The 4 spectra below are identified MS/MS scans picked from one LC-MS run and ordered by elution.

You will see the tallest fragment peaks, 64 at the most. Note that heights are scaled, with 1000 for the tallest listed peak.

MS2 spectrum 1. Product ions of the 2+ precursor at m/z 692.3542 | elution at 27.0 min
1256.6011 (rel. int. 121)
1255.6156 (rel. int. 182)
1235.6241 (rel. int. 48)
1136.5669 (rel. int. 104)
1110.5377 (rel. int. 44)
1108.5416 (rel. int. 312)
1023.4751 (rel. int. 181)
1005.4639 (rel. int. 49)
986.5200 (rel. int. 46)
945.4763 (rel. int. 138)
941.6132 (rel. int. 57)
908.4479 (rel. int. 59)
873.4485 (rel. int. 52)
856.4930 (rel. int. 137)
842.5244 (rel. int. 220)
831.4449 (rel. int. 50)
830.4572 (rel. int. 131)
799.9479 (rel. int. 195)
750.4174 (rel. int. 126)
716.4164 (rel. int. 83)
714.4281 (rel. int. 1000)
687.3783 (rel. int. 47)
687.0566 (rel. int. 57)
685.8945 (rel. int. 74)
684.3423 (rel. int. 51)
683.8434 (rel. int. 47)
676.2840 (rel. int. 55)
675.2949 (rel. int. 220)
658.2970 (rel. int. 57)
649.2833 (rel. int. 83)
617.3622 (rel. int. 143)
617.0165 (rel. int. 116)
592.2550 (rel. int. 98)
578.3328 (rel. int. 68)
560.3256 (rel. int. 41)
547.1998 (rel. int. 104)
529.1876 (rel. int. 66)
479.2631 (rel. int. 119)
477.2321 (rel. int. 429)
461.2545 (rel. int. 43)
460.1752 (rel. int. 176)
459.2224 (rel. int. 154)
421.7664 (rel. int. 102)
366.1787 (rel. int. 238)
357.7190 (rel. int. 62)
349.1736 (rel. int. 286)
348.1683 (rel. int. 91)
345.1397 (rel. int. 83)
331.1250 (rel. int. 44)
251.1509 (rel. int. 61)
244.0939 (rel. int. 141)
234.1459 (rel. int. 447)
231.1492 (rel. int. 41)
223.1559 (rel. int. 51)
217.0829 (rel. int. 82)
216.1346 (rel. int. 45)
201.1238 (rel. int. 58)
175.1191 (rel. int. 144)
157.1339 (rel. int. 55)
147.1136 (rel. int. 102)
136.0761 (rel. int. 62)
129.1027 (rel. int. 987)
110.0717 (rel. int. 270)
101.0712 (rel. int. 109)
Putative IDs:
1) KFYDNSNLINR: 90%
Calculated monoisotopic mass: 1382.6943 Da
Precursor error: -0.3 ppm
Cleavages seen: 6 of 10
Precursor neutral mass: 1382.694 Da
Order not fixed by the main ion series: S6-N10
Identified fragments:
1256.6011 (rel. int. 121) [?]
1255.6156 (rel. int. 182) [y10]
1235.6241 (rel. int. 48) [?]
1136.5669 (rel. int. 104) [?]
1110.5377 (rel. int. 44) [?]
1108.5416 (rel. int. 312) [y9]
1023.4751 (rel. int. 181) [?]
1005.4639 (rel. int. 49) [?]
986.5200 (rel. int. 46) [?]
945.4763 (rel. int. 138) [y8]
941.6132 (rel. int. 57) [?]
908.4479 (rel. int. 59) [?]
873.4485 (rel. int. 52) [?]
856.4930 (rel. int. 137) [?]
842.5244 (rel. int. 220) [?]
831.4449 (rel. int. 50) [?]
830.4572 (rel. int. 131) [y7]
799.9479 (rel. int. 195) [?]
750.4174 (rel. int. 126) [?]
716.4164 (rel. int. 83) [y6]
714.4281 (rel. int. 1000) [?]
687.3783 (rel. int. 47) [?]
687.0566 (rel. int. 57) [?]
685.8945 (rel. int. 74) [?]
684.3423 (rel. int. 51) [p-NH3++ isotope]
683.8434 (rel. int. 47) [p-NH3++]
676.2840 (rel. int. 55) [?]
675.2949 (rel. int. 220) [?]
658.2970 (rel. int. 57) [?]
649.2833 (rel. int. 83) [?]
617.3622 (rel. int. 143) [?]
617.0165 (rel. int. 116) [?]
592.2550 (rel. int. 98) [?]
578.3328 (rel. int. 68) [?]
560.3256 (rel. int. 41) [?]
547.1998 (rel. int. 104) [?]
529.1876 (rel. int. 66) [?]
479.2631 (rel. int. 119) [?]
477.2321 (rel. int. 429) [?]
461.2545 (rel. int. 43) [?]
460.1752 (rel. int. 176) [?]
459.2224 (rel. int. 154) [?]
421.7664 (rel. int. 102) [?]
366.1787 (rel. int. 238) [?]
357.7190 (rel. int. 62) [?]
349.1736 (rel. int. 286) [?]
348.1683 (rel. int. 91) [?]
345.1397 (rel. int. 83) [?]
331.1250 (rel. int. 44) [?]
251.1509 (rel. int. 61) [?]
244.0939 (rel. int. 141) [?]
234.1459 (rel. int. 447) [?]
231.1492 (rel. int. 41) [?]
223.1559 (rel. int. 51) [?]
217.0829 (rel. int. 82) [?]
216.1346 (rel. int. 45) [?]
201.1238 (rel. int. 58) [?]
175.1191 (rel. int. 144) [y1]
157.1339 (rel. int. 55) [?]
147.1136 (rel. int. 102) [?]
136.0761 (rel. int. 62) [Y immonium]
129.1027 (rel. int. 987) [?]
110.0717 (rel. int. 270) [?]
101.0712 (rel. int. 109) [?]

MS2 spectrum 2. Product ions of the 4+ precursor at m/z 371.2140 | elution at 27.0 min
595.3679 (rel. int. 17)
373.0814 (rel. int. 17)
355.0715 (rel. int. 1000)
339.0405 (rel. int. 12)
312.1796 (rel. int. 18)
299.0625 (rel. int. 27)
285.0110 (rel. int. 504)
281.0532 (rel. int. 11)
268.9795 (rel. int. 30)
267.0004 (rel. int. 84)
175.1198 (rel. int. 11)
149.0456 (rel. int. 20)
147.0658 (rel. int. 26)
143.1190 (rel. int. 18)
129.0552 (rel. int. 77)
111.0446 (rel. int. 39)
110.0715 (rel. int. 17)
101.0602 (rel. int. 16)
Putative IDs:
1) GLHELHSIGLIHR: 90%
Calculated monoisotopic mass: 1480.8263 Da
Precursor error: +0.4 ppm
Cleavages seen: 3 of 12
Precursor neutral mass: 1480.827 Da
Order not fixed by the main ion series: G1-I8, G9-I11
Identified fragments:
595.3679 (rel. int. 17) [y5]
373.0814 (rel. int. 17) [?]
355.0715 (rel. int. 1000) [?]
339.0405 (rel. int. 12) [?]
312.1796 (rel. int. 18) [y2]
299.0625 (rel. int. 27) [?]
285.0110 (rel. int. 504) [?]
281.0532 (rel. int. 11) [?]
268.9795 (rel. int. 30) [?]
267.0004 (rel. int. 84) [?]
175.1198 (rel. int. 11) [y1]
149.0456 (rel. int. 20) [?]
147.0658 (rel. int. 26) [?]
143.1190 (rel. int. 18) [a2]
129.0552 (rel. int. 77) [?]
111.0446 (rel. int. 39) [?]
110.0715 (rel. int. 17) [H immonium]
101.0602 (rel. int. 16) [?]

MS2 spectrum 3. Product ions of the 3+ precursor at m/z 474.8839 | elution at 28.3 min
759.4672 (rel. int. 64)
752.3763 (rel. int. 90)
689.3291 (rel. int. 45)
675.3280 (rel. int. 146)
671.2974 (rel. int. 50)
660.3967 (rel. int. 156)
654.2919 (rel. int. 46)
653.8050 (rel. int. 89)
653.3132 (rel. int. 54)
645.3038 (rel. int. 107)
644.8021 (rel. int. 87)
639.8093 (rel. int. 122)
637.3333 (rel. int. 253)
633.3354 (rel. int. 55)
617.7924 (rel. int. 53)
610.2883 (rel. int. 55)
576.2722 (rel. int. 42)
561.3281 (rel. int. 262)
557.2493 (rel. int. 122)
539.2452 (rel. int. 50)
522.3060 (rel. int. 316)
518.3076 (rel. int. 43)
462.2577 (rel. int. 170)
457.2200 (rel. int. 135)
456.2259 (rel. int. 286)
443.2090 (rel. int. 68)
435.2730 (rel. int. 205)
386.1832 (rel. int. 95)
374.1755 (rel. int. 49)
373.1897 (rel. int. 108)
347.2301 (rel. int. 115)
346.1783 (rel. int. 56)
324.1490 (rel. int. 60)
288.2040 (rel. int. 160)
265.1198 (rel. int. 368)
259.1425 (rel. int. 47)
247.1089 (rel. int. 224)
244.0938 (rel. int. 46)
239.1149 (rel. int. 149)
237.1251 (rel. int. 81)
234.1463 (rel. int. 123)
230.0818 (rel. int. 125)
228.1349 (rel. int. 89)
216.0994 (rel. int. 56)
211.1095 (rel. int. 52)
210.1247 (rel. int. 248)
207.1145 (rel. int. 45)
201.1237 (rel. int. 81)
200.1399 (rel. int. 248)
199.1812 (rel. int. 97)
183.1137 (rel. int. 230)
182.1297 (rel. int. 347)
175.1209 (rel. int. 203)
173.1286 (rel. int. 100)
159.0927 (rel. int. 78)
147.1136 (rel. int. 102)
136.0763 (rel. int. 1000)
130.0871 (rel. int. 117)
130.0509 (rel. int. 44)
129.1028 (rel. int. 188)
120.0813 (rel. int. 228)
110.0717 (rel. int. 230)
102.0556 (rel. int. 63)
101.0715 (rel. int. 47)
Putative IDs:
1) HTFGNNDDSFIR: 99%
Calculated monoisotopic mass: 1421.6324 Da
Precursor error: -1.8 ppm
Cleavages seen: 10 of 11
Precursor neutral mass: 1421.630 Da
Order not fixed by the main ion series: H1-T2
Identified fragments:
759.4672 (rel. int. 64) [?]
752.3763 (rel. int. 90) [?]
689.3291 (rel. int. 45) [?]
675.3280 (rel. int. 146) [?]
671.2974 (rel. int. 50) [b6]
660.3967 (rel. int. 156) [?]
654.2919 (rel. int. 46) [?]
653.8050 (rel. int. 89) [?]
653.3132 (rel. int. 54) [?]
645.3038 (rel. int. 107) [?]
644.8021 (rel. int. 87) [?]
639.8093 (rel. int. 122) [?]
637.3333 (rel. int. 253) [y5]
633.3354 (rel. int. 55) [?]
617.7924 (rel. int. 53) [?]
610.2883 (rel. int. 55) [?]
576.2722 (rel. int. 42) [?]
561.3281 (rel. int. 262) [?]
557.2493 (rel. int. 122) [b5]
539.2452 (rel. int. 50) [?]
522.3060 (rel. int. 316) [y4]
518.3076 (rel. int. 43) [?]
462.2577 (rel. int. 170) [?]
457.2200 (rel. int. 135) [?]
456.2259 (rel. int. 286) [?]
443.2090 (rel. int. 68) [b4]
435.2730 (rel. int. 205) [y3]
386.1832 (rel. int. 95) [b3]
374.1755 (rel. int. 49) [?]
373.1897 (rel. int. 108) [?]
347.2301 (rel. int. 115) [?]
346.1783 (rel. int. 56) [?]
324.1490 (rel. int. 60) [?]
288.2040 (rel. int. 160) [y2]
265.1198 (rel. int. 368) [?]
259.1425 (rel. int. 47) [?]
247.1089 (rel. int. 224) [?]
244.0938 (rel. int. 46) [?]
239.1149 (rel. int. 149) [b2]
237.1251 (rel. int. 81) [?]
234.1463 (rel. int. 123) [?]
230.0818 (rel. int. 125) [?]
228.1349 (rel. int. 89) [?]
216.0994 (rel. int. 56) [?]
211.1095 (rel. int. 52) [?]
210.1247 (rel. int. 248) [?]
207.1145 (rel. int. 45) [?]
201.1237 (rel. int. 81) [?]
200.1399 (rel. int. 248) [?]
199.1812 (rel. int. 97) [?]
183.1137 (rel. int. 230) [?]
182.1297 (rel. int. 347) [?]
175.1209 (rel. int. 203) [y1]
173.1286 (rel. int. 100) [?]
159.0927 (rel. int. 78) [?]
147.1136 (rel. int. 102) [?]
136.0763 (rel. int. 1000) [?]
130.0871 (rel. int. 117) [?]
130.0509 (rel. int. 44) [?]
129.1028 (rel. int. 188) [?]
120.0813 (rel. int. 228) [F immonium]
110.0717 (rel. int. 230) [H immonium]
102.0556 (rel. int. 63) [?]
101.0715 (rel. int. 47) [?]

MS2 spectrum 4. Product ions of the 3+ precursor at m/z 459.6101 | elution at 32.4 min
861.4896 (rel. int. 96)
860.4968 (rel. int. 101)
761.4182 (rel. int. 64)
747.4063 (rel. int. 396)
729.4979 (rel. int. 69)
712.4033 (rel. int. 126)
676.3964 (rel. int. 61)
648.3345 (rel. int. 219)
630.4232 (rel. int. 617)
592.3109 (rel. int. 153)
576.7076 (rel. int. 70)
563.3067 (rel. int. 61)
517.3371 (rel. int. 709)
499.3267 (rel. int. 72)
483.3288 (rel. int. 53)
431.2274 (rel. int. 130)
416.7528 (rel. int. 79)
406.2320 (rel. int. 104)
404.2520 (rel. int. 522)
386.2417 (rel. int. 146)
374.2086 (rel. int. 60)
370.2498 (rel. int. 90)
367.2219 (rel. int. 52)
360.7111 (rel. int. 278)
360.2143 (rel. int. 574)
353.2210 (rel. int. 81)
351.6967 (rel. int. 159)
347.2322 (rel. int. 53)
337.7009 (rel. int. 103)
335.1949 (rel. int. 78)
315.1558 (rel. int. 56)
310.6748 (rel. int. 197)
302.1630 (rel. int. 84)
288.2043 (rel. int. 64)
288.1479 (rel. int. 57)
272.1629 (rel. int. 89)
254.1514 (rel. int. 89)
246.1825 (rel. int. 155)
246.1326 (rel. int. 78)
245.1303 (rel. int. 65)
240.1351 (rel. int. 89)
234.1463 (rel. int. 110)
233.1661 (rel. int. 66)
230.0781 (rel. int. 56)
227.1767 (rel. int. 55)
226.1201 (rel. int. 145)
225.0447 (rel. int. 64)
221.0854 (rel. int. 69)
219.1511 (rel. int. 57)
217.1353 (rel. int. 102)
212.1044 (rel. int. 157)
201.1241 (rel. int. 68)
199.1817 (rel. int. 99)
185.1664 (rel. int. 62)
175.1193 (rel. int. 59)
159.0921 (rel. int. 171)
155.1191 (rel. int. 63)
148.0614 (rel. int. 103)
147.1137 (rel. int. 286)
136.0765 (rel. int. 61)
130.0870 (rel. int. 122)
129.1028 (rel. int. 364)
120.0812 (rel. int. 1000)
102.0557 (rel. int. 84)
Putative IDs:
1) KKDEFVILGTVK: 99%
Calculated monoisotopic mass: 1375.8075 Da
Precursor error: +0.7 ppm
Cleavages seen: 8 of 11
Precursor neutral mass: 1375.808 Da
Order not fixed by the main ion series: D3-F5
Identified fragments:
861.4896 (rel. int. 96) [?]
860.4968 (rel. int. 101) [b7]
761.4182 (rel. int. 64) [?]
747.4063 (rel. int. 396) [b6]
729.4979 (rel. int. 69) [y7]
712.4033 (rel. int. 126) [?]
676.3964 (rel. int. 61) [?]
648.3345 (rel. int. 219) [b5]
630.4232 (rel. int. 617) [y6]
592.3109 (rel. int. 153) [?]
576.7076 (rel. int. 70) [?]
563.3067 (rel. int. 61) [?]
517.3371 (rel. int. 709) [y5]
499.3267 (rel. int. 72) [y5-H2O]
483.3288 (rel. int. 53) [?]
431.2274 (rel. int. 130) [?]
416.7528 (rel. int. 79) [?]
406.2320 (rel. int. 104) [?]
404.2520 (rel. int. 522) [y4]
386.2417 (rel. int. 146) [y4-H2O]
374.2086 (rel. int. 60) [b6++]
370.2498 (rel. int. 90) [?]
367.2219 (rel. int. 52) [?]
360.7111 (rel. int. 278) [?]
360.2143 (rel. int. 574) [?]
353.2210 (rel. int. 81) [?]
351.6967 (rel. int. 159) [?]
347.2322 (rel. int. 53) [y3]
337.7009 (rel. int. 103) [?]
335.1949 (rel. int. 78) [?]
315.1558 (rel. int. 56) [?]
310.6748 (rel. int. 197) [?]
302.1630 (rel. int. 84) [?]
288.2043 (rel. int. 64) [?]
288.1479 (rel. int. 57) [?]
272.1629 (rel. int. 89) [int. LGT]
254.1514 (rel. int. 89) [int. LGT-H2O]
246.1825 (rel. int. 155) [y2]
246.1326 (rel. int. 78) [?]
245.1303 (rel. int. 65) [?]
240.1351 (rel. int. 89) [?]
234.1463 (rel. int. 110) [?]
233.1661 (rel. int. 66) [?]
230.0781 (rel. int. 56) [?]
227.1767 (rel. int. 55) [int. IL]
226.1201 (rel. int. 145) [?]
225.0447 (rel. int. 64) [?]
221.0854 (rel. int. 69) [?]
219.1511 (rel. int. 57) [?]
217.1353 (rel. int. 102) [?]
212.1044 (rel. int. 157) [?]
201.1241 (rel. int. 68) [int. TV]
199.1817 (rel. int. 99) [int. IL-CO]
185.1664 (rel. int. 62) [?]
175.1193 (rel. int. 59) [?]
159.0921 (rel. int. 171) [?]
155.1191 (rel. int. 63) [?]
148.0614 (rel. int. 103) [?]
147.1137 (rel. int. 286) [y1]
136.0765 (rel. int. 61) [?]
130.0870 (rel. int. 122) [y1-NH3]
129.1028 (rel. int. 364) [b2++]
120.0812 (rel. int. 1000) [F immonium]
102.0557 (rel. int. 84) [E immonium]
Probably mixed in: KAGILNDAWATSK [z=3] - y2 at 234.1463; y3 at 335.1949; b4 at 370.2498; y4 at 406.2320; b5 at 483.3288; y5 at 592.3109; b7 at 712.4033

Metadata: Sample: Saccharomyces cerevisiae. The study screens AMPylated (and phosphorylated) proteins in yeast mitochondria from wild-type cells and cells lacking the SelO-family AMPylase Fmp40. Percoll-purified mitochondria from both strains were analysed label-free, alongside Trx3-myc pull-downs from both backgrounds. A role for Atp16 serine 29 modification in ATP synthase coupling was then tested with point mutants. Sample details: material: mitochondria; method: Orbitrap Exploris 480, DDA positive mode. Peptides were generated by digestion with trypsin.